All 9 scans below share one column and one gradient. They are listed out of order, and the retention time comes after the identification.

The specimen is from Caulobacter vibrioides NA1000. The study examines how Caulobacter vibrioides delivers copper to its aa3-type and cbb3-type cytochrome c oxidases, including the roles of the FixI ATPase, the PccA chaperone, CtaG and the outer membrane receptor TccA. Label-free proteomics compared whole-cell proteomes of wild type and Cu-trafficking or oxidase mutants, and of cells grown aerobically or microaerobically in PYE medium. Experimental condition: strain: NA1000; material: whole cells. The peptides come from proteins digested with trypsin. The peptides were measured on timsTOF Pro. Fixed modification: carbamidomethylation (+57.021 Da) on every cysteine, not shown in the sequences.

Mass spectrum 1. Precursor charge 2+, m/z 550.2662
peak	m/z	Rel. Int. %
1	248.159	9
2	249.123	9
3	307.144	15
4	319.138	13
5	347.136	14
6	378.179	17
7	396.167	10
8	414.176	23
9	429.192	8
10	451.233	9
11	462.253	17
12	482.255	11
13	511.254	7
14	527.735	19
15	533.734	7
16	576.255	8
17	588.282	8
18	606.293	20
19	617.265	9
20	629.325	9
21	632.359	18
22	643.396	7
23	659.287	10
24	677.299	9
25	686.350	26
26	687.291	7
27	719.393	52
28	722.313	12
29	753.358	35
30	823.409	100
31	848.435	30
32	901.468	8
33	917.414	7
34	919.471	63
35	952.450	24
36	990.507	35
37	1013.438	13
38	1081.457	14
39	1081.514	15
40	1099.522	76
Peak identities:
- y2 +TK, 248.159
- y4 +SF, 482.255
- y5 +F, 629.325
- y6 +G, 686.350
- y7 +H, 823.409
- y8 +E, 952.450
- b3 +FEH, 414.176
- b3-18, 396.167
- b6-18, 687.291
- a2, 249.123
- precursor, 1099.522
Candidates:
1. FEHGFSFTK [99%]
tR = 27.6 min

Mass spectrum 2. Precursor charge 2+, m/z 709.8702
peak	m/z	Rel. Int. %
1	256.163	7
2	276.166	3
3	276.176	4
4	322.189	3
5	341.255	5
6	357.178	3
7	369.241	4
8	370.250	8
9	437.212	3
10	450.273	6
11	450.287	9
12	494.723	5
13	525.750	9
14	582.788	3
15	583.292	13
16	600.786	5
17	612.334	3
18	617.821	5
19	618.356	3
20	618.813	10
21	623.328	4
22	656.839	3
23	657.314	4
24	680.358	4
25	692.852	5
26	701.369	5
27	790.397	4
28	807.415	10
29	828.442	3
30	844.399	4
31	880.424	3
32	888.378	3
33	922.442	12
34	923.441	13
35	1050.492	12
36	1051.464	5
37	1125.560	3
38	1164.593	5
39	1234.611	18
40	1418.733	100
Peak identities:
- y3 +RFK, 450.287
- y6 +QND, 807.415
- y7 +D, 922.442
- y8 +Q, 1050.492
- y8^2, 525.750
- y10 +AL, 1234.611
- y10^2, 617.821
- b3 +ALA, 256.163
- b6 +LQD, 612.334
- b10, 1125.560
- y6-17, 790.397
- precursor-17^2, 701.369
- precursor, 1418.733
- int LQD, 357.178
- y7 M+1, 923.441
Candidates:
1. ALALQDQNDRFK [99%]
tR = 25.0 min

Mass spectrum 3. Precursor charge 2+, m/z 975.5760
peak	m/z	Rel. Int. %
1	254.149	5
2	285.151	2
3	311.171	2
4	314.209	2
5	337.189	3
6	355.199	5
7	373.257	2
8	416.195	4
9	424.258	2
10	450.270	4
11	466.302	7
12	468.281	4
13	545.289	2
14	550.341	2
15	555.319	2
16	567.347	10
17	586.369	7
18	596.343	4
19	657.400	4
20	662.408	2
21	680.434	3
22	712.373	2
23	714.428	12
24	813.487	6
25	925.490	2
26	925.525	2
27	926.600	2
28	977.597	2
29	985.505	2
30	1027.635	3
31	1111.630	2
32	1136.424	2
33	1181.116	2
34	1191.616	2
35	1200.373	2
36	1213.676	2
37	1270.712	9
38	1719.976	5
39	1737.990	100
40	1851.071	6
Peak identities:
- y3 +VVR, 373.257
- y6 +GGV, 586.369
- y7 +A, 657.400
- y8 +G, 714.428
- y9 +V, 813.487
- y11 +TI, 1027.635
- y13 +AD, 1213.676
- y14 +G, 1270.712
- y19, 1737.990
- y20 +I, 1851.071
- b5, 466.302
- b6 +T, 567.347
- b7 +I, 680.434
- y19-18, 1719.976
- int PGV, 254.149
- int VTI, 314.209
- int PGVT, 355.199
- int PGVTI, 468.281
Candidates:
1. VIPGVTIGADTIVGAGGVVVR [99%]
tR = 42.8 min

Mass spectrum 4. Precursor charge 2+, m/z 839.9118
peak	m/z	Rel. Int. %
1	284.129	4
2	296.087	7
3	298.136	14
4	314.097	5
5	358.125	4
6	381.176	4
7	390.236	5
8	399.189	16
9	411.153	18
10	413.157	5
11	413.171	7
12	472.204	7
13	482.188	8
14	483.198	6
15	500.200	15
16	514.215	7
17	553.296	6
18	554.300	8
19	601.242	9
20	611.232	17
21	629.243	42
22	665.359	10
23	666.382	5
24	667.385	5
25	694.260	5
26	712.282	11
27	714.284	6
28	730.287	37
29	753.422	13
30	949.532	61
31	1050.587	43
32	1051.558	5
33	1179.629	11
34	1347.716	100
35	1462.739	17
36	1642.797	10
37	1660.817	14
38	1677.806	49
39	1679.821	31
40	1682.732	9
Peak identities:
- y4, 390.236
- y5 +Y, 553.296
- y6 +L, 666.382
- y7 +S, 753.422
- y9 +PV, 949.532
- y10 +T, 1050.587
- y11 +E, 1179.629
- y13 +PA, 1347.716
- y14 +D, 1462.739
- b5, 500.200
- b6 +E, 629.243
- b7 +T, 730.287
- y13-18^2, 665.359
- b3-18, 314.097
- b4-18, 411.153
- b5-18, 482.188
- b6-18, 611.232
- b7-18, 712.282
- a5, 472.204
- int PAET, 399.189
Candidates:
1. ESDPAETPVSLYAATK [99%]
tR = 34.4 min

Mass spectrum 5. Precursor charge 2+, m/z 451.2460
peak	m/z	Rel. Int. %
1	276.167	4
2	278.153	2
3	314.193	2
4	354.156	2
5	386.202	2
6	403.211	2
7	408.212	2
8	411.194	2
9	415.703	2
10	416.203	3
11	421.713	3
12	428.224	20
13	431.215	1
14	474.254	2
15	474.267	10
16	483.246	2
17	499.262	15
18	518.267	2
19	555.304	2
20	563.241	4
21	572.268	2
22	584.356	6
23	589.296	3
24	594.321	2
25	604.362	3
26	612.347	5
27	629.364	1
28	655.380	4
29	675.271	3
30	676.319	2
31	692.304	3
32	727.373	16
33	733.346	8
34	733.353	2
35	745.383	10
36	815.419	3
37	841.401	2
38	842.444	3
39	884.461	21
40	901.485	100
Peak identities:
- y4, 474.267
- y5 +D, 589.296
- y7 +GV, 745.383
- b4, 428.224
- b5 +A, 499.262
- b6 +L, 612.347
- b7 +D, 727.373
- y3-17, 386.202
- y5-17, 572.268
- b4-17, 411.194
- a6, 584.356
- precursor, 901.485
Candidates:
1. RGVDALDR [99%]
tR = 16.3 min

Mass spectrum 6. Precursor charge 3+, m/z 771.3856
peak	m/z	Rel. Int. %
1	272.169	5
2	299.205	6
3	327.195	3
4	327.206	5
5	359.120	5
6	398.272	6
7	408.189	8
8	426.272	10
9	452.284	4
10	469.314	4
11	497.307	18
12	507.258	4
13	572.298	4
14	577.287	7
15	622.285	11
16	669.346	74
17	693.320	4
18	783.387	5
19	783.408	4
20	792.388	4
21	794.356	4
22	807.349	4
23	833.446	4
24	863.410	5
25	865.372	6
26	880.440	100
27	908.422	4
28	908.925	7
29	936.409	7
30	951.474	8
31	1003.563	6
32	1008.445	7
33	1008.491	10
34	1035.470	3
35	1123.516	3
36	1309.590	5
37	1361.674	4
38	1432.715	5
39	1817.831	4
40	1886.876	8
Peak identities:
- y2 +PR, 272.169
- y5 +GGW, 572.298
- y6 +P, 669.346
- y7 +N, 783.387
- y8 +P, 880.440
- y9 +A, 951.474
- y10 +G, 1008.491
- y11 +D, 1123.516
- y13 +DA, 1309.590
- y17^2, 908.422
- y18 +A, 1886.876
- b4, 327.206
- b5 +V, 426.272
- b6 +A, 497.307
- b10, 1003.563
- b14, 1361.674
- b15 +A, 1432.715
- y8-17, 863.410
- a4, 299.205
- a6, 469.314
- int DADG, 359.120
- int PYF, 408.189
- int PYFV, 507.258
- int PYFVD, 622.285
- int PYFVDA, 693.320
- y17^2 M+1, 908.925
Candidates:
1. GLGVVAPYFVDADGAPNPGGWPR [99%]
tR = 44.2 min

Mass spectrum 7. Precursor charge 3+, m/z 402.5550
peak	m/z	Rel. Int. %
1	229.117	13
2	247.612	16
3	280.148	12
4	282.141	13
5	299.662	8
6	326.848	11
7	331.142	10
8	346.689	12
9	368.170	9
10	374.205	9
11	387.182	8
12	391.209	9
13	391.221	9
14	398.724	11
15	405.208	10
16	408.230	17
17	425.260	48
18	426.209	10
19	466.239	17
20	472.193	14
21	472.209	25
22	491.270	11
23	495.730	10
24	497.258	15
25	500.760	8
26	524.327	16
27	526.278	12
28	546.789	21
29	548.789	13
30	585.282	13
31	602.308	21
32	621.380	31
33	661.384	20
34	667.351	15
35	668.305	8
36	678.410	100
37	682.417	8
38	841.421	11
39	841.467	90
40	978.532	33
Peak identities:
- y3 +HLR, 425.260
- y4 +V, 524.327
- y5 +P, 621.380
- y6 +G, 678.410
- y7 +Y, 841.467
- y8 +H, 978.532
- y8^3, 326.848
- y10^2 +GG, 546.789
- b6, 585.282
- b8^2 +PV, 391.209
- y3-17, 408.230
- y6-17, 661.384
Candidates:
1. IGGHYGPVHLR [99%]
tR = 23.1 min

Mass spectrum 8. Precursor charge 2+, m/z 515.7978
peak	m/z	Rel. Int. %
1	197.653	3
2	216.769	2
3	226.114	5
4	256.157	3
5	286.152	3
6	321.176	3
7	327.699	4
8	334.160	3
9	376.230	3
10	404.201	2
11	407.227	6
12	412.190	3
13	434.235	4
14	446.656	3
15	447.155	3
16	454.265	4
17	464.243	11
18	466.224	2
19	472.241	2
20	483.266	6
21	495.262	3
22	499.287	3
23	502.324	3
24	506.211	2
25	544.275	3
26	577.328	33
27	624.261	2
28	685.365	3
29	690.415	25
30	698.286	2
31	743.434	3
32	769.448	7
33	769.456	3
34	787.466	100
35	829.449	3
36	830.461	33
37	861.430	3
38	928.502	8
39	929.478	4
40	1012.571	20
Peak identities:
- y4, 464.243
- y5 +L, 577.328
- y6 +I, 690.415
- y7 +P, 787.466
- b4, 454.265
- b7 +LTT, 769.448
- y7-18, 769.456
- b2-18, 226.114
Candidates:
1. DKPILTTSR [99%]
tR = 18.5 min

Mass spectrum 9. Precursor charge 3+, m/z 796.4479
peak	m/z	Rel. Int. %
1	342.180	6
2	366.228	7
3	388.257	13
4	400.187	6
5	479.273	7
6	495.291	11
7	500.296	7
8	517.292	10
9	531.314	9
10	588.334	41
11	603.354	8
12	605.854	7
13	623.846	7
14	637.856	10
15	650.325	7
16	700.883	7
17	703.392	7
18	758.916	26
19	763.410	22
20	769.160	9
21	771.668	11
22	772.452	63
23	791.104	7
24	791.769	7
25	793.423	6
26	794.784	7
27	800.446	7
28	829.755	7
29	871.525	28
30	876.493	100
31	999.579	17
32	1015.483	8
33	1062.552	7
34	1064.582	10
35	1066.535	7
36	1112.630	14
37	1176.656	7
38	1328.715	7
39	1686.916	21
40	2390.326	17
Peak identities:
- y4, 388.257
- y5 +E, 517.292
- y6 +A, 588.334
- y8 +AL, 772.452
- y9 +V, 871.525
- y10 +Q, 999.579
- y10^2, 500.296
- b7, 650.325
- b8 +L, 763.410
- b9 +I, 876.493
- b10^2 +I, 495.291
- b13^2 +ADV, 637.856
- b15^2 +NQ, 758.916
- b17 +VA, 1686.916
Candidates:
1. LHAAGAELIIADVNQVALAEVAAK [99%]
tR = 46.1 min